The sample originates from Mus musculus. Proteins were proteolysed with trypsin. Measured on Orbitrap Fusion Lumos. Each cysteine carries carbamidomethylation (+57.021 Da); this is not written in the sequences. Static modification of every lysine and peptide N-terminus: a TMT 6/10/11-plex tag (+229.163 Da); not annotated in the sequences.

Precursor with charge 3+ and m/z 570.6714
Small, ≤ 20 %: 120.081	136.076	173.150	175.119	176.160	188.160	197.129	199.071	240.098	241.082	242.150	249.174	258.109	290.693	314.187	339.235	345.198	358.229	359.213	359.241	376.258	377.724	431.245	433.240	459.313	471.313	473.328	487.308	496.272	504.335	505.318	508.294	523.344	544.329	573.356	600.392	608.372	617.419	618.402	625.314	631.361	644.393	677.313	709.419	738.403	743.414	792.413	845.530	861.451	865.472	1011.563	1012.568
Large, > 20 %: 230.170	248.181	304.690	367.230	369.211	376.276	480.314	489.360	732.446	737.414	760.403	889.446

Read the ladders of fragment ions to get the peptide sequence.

A precursor at m/z 570.6714 with charge 3+ means a neutral mass of 1708.992 Da.

In the y series, reading runs from the C-terminus and begins at water plus a proton (19.018):
y1 376.276: +357.258 = K(+229.16)
y2 489.360: +113.084 = L/I
y3 618.402: +129.042 = E
y4 732.446: +114.044 = N
y5 845.530: +113.084 = L/I
Whole peptide (MH+) minus the last y ion: 864.47 = an open gap

We read the b series from the N-terminus, starting from a proton (1.007):
b1 367.230: +366.223 = H with the terminal +229.16
b2 480.314: +113.084 = L/I
b3 608.372: +128.058 = Q
b4 737.414: +129.042 = E
b5 865.472: +128.058 = Q

We match the spectrum to HLQEQLNELK, calculated mass 1708.988 Da. Telling L from I takes more than these masses.

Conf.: 99%
Annotated peaks: tag ion 230.170 | b3++ 304.690 | a1+ 339.235 | b1+ 367.230 | b4++ 369.211 | y1+ 376.276 | b5++ 433.240 | b2+ 480.314 | y2+ 489.360 | y3-H2O+ 600.392 | b3+ 608.372 | y3+ 618.402 | a4+ 709.419 | y4+ 732.446 | b4+ 737.414 | y5+ 845.530 | b5+ 865.472